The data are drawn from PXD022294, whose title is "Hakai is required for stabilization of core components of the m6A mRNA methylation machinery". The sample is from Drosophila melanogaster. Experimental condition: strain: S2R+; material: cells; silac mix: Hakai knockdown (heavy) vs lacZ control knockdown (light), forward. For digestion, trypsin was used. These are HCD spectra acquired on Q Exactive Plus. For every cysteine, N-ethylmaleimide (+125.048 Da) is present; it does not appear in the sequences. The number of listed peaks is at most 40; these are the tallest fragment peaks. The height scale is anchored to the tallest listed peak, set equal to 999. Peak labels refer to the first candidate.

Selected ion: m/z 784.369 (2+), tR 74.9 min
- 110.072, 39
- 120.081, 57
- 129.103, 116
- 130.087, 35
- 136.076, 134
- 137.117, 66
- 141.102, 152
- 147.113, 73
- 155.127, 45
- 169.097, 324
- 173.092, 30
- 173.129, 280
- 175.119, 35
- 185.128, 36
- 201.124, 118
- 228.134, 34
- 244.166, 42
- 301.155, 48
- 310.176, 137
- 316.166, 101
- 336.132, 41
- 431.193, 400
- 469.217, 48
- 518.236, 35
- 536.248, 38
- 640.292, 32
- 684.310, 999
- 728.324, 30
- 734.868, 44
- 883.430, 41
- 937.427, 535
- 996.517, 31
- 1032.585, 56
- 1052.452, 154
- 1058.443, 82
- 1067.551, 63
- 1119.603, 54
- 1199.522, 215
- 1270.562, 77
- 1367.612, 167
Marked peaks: 684.31 (y(12)(2+)), 937.43 (y(8)), 431.19 (PAFD internal), 169.10 (PA internal), 173.13 (a(2)), 1199.52 (y(10)), 1367.61 (y(12)), 1052.45 (y(9)), 141.10 (PA-CO internal), 310.18 (y(2)), 136.08 (immonium Y), 201.12 (b(2)), 129.10 (y(1)-H2O), 316.17 (PAF internal), 1270.56 (y(11)), 147.11 (y(1)), 120.08 (immonium F), 469.22 (y(8)(2+)), 130.09 (y(1)-NH3), 640.29 (y(5))
Best match: TVPAFDPAEQSDYK
Reliability: 0.99
Mods: none
Molecular formula: C70H102N16O25
Explained intensity: 82%
Backbone bonds with an ion: 8 of 13
Protein's organism: Drosophila melanogaster